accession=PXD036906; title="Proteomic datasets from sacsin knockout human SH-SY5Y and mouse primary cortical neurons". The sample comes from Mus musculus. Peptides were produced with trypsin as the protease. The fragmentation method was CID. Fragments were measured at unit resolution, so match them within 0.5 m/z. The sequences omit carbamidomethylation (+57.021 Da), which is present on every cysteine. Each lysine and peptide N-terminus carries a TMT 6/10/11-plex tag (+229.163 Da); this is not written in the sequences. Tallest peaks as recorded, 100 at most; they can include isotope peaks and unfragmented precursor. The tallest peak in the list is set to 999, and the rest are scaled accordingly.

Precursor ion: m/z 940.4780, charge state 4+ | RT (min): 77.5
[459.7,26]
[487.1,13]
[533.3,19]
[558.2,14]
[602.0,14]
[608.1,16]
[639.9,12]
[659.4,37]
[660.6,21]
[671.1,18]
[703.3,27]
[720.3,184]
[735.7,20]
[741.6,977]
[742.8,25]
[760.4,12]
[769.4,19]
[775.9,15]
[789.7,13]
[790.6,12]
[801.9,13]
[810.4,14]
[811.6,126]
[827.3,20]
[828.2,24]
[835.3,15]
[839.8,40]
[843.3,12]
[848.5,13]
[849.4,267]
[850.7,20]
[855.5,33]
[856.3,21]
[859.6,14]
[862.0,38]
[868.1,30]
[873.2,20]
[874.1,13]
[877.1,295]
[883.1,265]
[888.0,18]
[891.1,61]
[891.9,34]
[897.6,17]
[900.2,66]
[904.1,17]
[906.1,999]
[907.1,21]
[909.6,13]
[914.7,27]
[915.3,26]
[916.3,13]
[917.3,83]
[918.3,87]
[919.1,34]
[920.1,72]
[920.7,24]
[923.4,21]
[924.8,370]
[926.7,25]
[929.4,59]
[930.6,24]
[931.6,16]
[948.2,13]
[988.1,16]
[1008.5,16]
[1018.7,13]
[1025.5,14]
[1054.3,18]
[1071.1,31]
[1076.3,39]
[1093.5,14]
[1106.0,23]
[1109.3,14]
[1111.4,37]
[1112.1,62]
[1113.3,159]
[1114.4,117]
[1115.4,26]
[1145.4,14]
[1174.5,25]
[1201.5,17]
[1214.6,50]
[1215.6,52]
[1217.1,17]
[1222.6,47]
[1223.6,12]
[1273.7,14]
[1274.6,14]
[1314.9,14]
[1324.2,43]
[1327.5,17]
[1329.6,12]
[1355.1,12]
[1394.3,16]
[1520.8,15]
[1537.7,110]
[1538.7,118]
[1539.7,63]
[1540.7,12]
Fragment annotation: 917.3 = y8, 1113.3 = y10, 1214.6 = y11, 1537.7 = y14, 1111.4 = b16++, 741.6 = b16+++, 811.6 = b18+++, 900.2 = y8-NH3, 1114.4 = y10 isotope, 1538.7 = y14 isotope
Peptide matches:
1. AAADLM(ox)AYCEAHAKEDPLLTPVPASENPFR	secure
Modified residues: oxidation on M6
Source protein: Guanine nucleotide-binding protein G(I)/G(S)/G(O) subunit gamma-2 (Gng2, P63213)
Species: Mus musculus
Neutral mass: 3757.883 Da